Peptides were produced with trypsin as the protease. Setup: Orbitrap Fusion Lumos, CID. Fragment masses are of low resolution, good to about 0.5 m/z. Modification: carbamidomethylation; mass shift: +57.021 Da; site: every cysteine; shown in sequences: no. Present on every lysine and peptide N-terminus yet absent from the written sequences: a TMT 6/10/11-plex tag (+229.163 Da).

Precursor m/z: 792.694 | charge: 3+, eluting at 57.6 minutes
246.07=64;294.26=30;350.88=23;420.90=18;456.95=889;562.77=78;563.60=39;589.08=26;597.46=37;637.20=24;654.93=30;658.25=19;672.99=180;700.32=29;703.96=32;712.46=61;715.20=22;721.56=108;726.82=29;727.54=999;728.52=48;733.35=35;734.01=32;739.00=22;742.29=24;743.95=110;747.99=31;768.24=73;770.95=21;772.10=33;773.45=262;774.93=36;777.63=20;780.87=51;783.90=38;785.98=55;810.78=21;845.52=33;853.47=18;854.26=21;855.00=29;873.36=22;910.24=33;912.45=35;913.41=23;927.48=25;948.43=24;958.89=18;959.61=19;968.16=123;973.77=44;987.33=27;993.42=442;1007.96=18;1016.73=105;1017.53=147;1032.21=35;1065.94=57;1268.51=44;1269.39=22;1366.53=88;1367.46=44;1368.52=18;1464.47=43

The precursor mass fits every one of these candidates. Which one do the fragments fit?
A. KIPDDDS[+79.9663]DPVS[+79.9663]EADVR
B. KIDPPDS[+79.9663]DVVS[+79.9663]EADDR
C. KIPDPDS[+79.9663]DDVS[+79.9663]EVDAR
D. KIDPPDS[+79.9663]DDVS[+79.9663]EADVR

Which one? C, KIPDPDS[+79.9663]DDVS[+79.9663]EVDAR. Matched b and y ions stand at 12 for A, 11 for B, 16 for C and 14 for D.

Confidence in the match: 0.99
Fragment ions:
- 246.07: y2
- 294.26: b1++
- 350.88: b2++
- 456.95: b4++
- 597.46: b7-H3PO4++
- 654.93: b8-H3PO4++
- 658.25: y6-H3PO4
- 700.32: b2
- 703.96: b8++
- 712.46: b9-H3PO4++
- 810.78: b10++
- 845.52: b11-H3PO4++
- 910.24: b12-H3PO4++
- 912.45: b4
- 913.41: b4 isotope
- 959.61: b13-H3PO4++
- 987.33: y9-H3PO4
- 1016.73: b14-H3PO4++
- 1065.94: b14++
- 1366.53: y12-H3PO4
- 1464.47: y12